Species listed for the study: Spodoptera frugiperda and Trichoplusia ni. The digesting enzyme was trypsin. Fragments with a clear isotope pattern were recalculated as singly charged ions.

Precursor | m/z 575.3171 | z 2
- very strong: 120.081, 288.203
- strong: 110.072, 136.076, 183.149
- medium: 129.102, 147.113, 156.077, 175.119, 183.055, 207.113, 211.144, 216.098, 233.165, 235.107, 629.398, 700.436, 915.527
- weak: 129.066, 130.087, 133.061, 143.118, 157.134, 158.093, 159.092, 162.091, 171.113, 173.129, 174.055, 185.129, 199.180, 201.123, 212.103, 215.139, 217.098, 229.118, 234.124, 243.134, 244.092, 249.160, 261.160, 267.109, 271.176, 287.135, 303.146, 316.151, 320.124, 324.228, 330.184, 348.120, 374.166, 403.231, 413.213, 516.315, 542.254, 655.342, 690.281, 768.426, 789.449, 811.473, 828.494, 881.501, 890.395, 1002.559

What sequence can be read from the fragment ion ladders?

Neutral precursor mass: 1148.620 Da, from m/z 575.3171 at charge 2+.

y ladder, starting at 19.018 for water plus a proton, read from the C-terminus:
y1 175.119: +156.101 = R
y2 288.203: +113.084 = L/I
y3 403.231: +115.028 = D
y4 516.315: +113.084 = L/I
y5 629.398: +113.083 = L/I
y6 700.436: +71.038 = A
y7 828.494: +128.058 = Q
y8 915.527: +87.033 = S
y9 1002.559: +87.032 = S
From the final y ion to the whole peptide (MH+): 147.07 = F

The match is the peptide FSSQALLDIR. Its calculated mass is 1148.619 Da. The mass differences alone cannot distinguish L from I.

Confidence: 99%
What each peak is: 120.08 (Imm-F) | 288.20 (y2) | 700.44 (y6) | 175.12 (y1) | 207.11 (a2) | 235.11 (b2) | 915.53 (y8) | 629.40 (y5) | 216.10 (SQ internal) | 217.10 (b2-H2O) | 1002.56 (y9) | 201.12 (LD-CO internal) | 516.32 (y4) | 403.23 (y3) | 811.47 (y7-NH3) | 185.13 (AL internal) | 828.49 (y7) | 287.14 (SQA internal) | 229.12 (LD internal) | 271.18 (y2-NH3) | 158.09 (y1-NH3) | 157.13 (AL-CO internal) | 374.17 (SSQA internal)